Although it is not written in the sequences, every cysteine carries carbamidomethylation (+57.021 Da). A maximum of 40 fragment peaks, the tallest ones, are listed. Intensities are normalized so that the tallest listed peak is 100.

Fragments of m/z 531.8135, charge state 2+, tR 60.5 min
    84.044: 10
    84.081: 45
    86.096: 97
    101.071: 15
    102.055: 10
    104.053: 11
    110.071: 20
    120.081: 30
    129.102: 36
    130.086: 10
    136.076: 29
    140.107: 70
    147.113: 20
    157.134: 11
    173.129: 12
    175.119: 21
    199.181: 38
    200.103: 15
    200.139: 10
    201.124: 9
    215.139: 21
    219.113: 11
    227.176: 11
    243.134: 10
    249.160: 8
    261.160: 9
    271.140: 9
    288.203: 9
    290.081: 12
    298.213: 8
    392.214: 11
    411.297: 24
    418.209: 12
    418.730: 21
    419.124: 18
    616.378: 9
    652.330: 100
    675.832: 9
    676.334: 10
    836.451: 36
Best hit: LLK(+56.03)PYTGSK [strong, 90%]
Mods: propionylation on K3
Calculated monoisotopic mass: 1061.6121 Da
Intensity explained: 55%
Backbone bonds with an ion: 4 of 8
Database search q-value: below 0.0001
Species: Homo sapiens
Neutral mass: 1061.612 Da
Explained peaks:
84.08: imm(K-NH3)
86.10: imm(L/I)
129.10: y1-H2O
130.09: y1-NH3
136.08: imm(Y)
147.11: y1
199.18: a2
227.18: b2
298.21: internal LK(+56.03)
392.21: y4
411.30: b3
418.73: y7++
652.33: y6
836.45: y7

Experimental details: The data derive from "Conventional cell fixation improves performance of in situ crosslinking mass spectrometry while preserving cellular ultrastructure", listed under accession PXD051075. Species listed for the study: Escherichia coli and Homo sapiens. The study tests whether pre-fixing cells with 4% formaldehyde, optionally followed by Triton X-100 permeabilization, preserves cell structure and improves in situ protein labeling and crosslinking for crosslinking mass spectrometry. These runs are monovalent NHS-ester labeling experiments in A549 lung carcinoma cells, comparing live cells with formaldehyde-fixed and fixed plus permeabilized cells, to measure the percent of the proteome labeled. Experimental condition: strain: A549; material: cells; treatment: 4% formaldehyde fixation; dose: 1 mM labeling reagent; time: 30 min labeling; medium: Ham's F-12K with 10% FBS. Proteins were proteolysed with trypsin. The mass spectrometer used was Orbitrap Eclipse, with HCD as the fragmentation method.